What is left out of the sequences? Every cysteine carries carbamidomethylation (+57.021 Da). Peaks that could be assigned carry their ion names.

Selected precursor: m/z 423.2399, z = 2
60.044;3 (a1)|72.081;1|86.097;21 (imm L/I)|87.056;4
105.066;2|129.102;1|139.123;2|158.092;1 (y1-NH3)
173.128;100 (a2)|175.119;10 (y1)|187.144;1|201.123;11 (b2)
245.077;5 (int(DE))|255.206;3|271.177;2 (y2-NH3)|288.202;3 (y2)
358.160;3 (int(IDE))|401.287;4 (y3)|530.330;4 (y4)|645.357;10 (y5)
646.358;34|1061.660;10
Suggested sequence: SIDELIR, probability 99%
Elemental formula: C36H64N10O13
Monoisotopic mass: 844.4654 Da
Precursor error: -0.2 ppm
Cleavages seen: 5 of 6
Neutral mass: 844.465 Da

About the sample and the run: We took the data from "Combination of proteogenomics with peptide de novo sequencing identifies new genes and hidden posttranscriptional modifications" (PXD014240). Sample from Sordaria macrospora. Recorded for this sample: strain: R19027 (wild type); genotype: wild type; genome: PRJNA391581; material: mycelium; time: 7 days; medium: BMM liquid medium; method: trypsin digestion, pH 8. Proteins were proteolysed with trypsin.